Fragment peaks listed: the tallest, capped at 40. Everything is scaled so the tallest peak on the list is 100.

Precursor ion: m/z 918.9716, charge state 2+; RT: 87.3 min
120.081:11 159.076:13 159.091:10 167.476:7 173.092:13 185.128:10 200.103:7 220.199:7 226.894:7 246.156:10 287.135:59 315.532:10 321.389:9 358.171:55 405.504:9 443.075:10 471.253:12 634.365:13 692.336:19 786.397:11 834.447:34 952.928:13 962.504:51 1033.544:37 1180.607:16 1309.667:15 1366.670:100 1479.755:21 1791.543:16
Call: SAQAIGEFAGAAEAAGFLR
Confidence: strong
Not ruled out: none found
Mods: none
Molecular formula: C81H125N23O26
Calculated monoisotopic mass: 1835.9166 Da
Precursor mass error: +6.5 ppm
Share of listed intensity explained: 73%
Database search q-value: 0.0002
Source protein: CruO (cruO, G5CKL5)
Organism: Candidatus Thiodictyon
Neutral mass: 1835.929 Da
Peak labels:
1366.67	y14
287.14	b3
358.17	b4
962.50	y10
1033.54	y11
834.45	y8
1479.76	y15
1180.61	y12
159.08	b2
634.37	y6
471.25	b5
120.08	immonium F
185.13	int. AI
200.10	int. AQ

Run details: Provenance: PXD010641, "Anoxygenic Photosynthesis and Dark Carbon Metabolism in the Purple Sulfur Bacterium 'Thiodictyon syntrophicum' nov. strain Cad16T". The sample under study is from Candidatus Thiodictyon syntrophicum str. Cad16. Experimental condition: strain: Cad16T; genome: GCA_002813775.1; material: cells from in situ dialysis bag culture; medium: autotrophic Pfennig's medium II; setting: Lake Cadagno chemocline, in situ. The sample was digested using trypsin. MS/MS on Q Exactive, fragmentation by HCD.